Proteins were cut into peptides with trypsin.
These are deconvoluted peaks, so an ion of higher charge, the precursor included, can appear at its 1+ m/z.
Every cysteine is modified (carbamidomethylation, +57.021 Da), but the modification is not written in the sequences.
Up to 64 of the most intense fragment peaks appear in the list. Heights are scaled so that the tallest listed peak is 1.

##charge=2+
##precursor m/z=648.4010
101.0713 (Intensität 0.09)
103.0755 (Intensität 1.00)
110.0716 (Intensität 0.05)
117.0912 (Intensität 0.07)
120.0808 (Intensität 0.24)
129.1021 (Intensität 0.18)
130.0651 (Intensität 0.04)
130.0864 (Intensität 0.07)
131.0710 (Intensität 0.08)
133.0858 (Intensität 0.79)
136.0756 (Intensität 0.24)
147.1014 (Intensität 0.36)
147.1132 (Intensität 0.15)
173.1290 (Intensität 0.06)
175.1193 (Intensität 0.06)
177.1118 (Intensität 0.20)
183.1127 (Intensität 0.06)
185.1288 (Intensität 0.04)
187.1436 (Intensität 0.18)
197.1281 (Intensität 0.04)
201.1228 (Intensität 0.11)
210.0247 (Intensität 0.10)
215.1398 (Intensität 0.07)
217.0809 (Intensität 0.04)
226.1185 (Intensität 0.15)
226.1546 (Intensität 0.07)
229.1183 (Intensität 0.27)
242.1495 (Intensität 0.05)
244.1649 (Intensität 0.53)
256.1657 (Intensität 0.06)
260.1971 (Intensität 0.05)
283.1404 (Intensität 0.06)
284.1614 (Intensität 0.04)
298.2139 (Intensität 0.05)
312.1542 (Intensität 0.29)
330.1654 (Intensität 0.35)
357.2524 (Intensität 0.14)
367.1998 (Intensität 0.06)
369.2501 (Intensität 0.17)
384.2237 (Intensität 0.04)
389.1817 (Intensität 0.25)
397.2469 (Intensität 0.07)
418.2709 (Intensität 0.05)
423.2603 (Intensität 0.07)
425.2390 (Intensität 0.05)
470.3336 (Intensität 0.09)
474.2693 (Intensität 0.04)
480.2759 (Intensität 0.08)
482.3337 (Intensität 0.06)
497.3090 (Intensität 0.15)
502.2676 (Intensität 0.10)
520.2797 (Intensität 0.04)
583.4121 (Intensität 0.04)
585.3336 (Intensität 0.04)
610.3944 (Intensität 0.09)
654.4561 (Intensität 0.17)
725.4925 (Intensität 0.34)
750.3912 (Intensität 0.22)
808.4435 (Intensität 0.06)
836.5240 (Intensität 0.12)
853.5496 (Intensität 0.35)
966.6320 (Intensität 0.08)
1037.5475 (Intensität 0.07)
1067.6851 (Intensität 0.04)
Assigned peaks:
mz,ion
147.1132,y(1)
244.1649,y(2)
357.2524,y(3)
470.3336,y(4)
583.4121,y(5)
654.4561,y(6)
725.4925,y(7)
853.5496,y(8)
966.6320,y(9)
1067.6851,y(10)
229.1183,b(2)
330.1654,b(3)
129.1021,y(1)-18
130.0864,y(1)-17
226.1546,y(2)-18
836.5240,y(8)-17
312.1542,b(3)-18
425.2390,b(4)-18
201.1228,a(2)
256.1657,internal-AAI
298.2139,internal-AIL
369.2501,internal-AAIL
384.2237,internal-LQAA
101.0713,immonium Q
Possible identities:
* LDTLQAAILLPK 0.99
Modified residues: none
Formula: C60H106N14O17
Calculated mass: 1294.7860 Da
Matched intensity: 41%
Bond coverage: 10 of 11
Precursor neutral mass: 1294.787 Da